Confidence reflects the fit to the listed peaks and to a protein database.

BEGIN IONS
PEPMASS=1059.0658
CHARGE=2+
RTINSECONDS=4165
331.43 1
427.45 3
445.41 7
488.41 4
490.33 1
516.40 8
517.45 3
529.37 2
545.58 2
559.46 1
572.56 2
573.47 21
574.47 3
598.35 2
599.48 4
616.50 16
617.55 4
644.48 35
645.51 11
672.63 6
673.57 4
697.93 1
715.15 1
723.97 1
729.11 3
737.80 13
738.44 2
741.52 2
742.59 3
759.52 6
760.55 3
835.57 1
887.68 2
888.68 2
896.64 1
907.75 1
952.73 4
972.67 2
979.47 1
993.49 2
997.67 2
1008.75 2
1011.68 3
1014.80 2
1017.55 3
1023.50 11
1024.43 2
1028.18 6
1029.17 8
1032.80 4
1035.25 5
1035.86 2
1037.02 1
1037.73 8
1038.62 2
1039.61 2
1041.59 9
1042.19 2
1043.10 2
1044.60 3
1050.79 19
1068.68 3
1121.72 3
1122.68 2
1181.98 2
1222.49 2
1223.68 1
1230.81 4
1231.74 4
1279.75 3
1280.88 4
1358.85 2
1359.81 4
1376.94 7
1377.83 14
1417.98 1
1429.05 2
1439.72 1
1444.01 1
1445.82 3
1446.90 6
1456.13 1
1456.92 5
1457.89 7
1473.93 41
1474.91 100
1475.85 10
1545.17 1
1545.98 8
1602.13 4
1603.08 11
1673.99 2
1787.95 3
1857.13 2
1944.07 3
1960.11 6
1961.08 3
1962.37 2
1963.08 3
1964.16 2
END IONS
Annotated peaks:
mz,ion
672.63,y6
759.52,y7
887.68,y8
1121.72,y10
1279.75,y12
1376.94,y13
1473.93,y14
737.80,y14^2+
516.40,b3
573.47,b4
644.48,b5
1230.81,b11
1445.82,b13
742.59,y7-NH3
1032.80,y9-H2O
1359.81,y13-NH3
1456.92,y14-NH3
427.45,b2-H2O
488.41,a3
545.58,a4
616.50,a5
517.45,b3 M+1
574.47,b4 M+1
645.51,b5 M+1
760.55,y7 M+1
1122.68,y10 M+1
1231.74,b11 M+1
ID: [+229.1629]-TNAGAPPGTAYQSPLSLSR
Conf.: very strong, 99%
Next best: none close
Formula: C89[13C]4H150N25[15N]O30 | Monoisotopic mass: 2116.1116 Da | Precursor error: +2.6 ppm | Bonds covered: 9 of 18 | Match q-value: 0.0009 | Termini: one end was not made by the enzyme | Order not shown by the fragments: T1-A3, G8-T9, A10-Y11, P14-R19

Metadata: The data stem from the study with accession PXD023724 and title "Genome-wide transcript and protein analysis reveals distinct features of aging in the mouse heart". Source organism: Mus musculus. Experimental condition: strain: Diversity Outbred; material: heart; mixed in run: 10 mice of ages 6, 12 and 18 months, both sexes. Cleavage enzyme: trypsin. MS/MS on Orbitrap Fusion, fragmentation by CID. Fragments were measured at unit resolution, so match them within 0.5 m/z.